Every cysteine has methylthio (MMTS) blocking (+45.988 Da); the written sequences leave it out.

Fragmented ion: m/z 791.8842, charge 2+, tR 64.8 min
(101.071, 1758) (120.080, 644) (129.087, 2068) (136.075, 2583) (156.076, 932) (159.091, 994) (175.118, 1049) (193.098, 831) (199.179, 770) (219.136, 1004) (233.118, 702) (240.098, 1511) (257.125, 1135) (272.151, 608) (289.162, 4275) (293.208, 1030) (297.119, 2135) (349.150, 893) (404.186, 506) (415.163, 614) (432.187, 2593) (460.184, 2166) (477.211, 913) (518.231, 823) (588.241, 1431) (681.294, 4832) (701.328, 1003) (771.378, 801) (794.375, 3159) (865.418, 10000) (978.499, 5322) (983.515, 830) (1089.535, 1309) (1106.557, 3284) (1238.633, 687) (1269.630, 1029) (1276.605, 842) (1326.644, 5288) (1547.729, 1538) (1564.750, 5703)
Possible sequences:
* QQGYQIAIYNDNR	very high, 99%
PTMs: none
Elemental formula: C68H103N21O23
Error: +0.2 ppm
Matched intensity: 73%
Order not fixed by the main ion series: none
Annotated peaks:
175.118  y1
289.162  y2
404.186  y3
518.231  y4
681.294  y5
794.375  y6
865.418  y7
978.499  y8
1106.557  y9
1269.630  y10
1326.644  y11
257.125  b2
477.211  b4
1089.535  y9-NH3
240.098  b2-NH3
297.119  b3-NH3
460.184  b4-NH3
588.241  b5-NH3
701.328  b6-NH3
771.378  b7-H2O
1276.605  b11-H2O
101.071  a1
349.150  internal QGY
136.075  imm. Y

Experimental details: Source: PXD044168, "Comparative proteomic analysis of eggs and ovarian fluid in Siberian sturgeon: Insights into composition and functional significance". Organism: Acipenser baerii. Peptides were produced with trypsin as the protease. Run on Orbitrap Exploris 480.